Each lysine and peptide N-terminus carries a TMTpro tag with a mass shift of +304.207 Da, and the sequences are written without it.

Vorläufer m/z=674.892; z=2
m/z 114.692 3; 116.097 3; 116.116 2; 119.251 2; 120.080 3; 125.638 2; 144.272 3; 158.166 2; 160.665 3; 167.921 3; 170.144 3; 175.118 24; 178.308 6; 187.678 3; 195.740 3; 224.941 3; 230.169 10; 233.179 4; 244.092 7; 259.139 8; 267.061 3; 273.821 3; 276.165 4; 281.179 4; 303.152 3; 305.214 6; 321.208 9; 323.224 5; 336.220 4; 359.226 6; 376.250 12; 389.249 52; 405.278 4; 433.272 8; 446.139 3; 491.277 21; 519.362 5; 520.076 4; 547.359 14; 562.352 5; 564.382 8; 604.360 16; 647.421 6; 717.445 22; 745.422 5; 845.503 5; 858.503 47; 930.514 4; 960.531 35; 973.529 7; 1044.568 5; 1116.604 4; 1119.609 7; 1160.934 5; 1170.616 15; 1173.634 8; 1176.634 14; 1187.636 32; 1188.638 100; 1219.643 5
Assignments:
y1 +R	175.118
y2 +T	276.165
y3 +I	389.249
y6 +LQD	745.422
y7 +L	858.503
y8 +D	973.529
b1 +A	376.250
b2 +D	491.277
b3 +L	604.360
b4 +L	717.445
b5 +Q	845.503
b6 +D	960.531
y2-NH3	259.139
int. QD	244.092
intact tag	305.214
Putative peptide: ADLLQDITR [0.99]
Mods: only the fixed ones
Chemical formula: C52[13C]7H102N14[15N]2O19
Bond coverage: 8 of 8
Residues whose order the peaks leave open: none

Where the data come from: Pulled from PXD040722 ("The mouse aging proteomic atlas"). Sample: Mus musculus. The sample: strain: C57BL/6J; genotype: wild type; mixed in run: ages 6, 15, 24 and 30 months. Enzyme used for proteolysis: trypsin. The spectra were recorded on Orbitrap Fusion Lumos.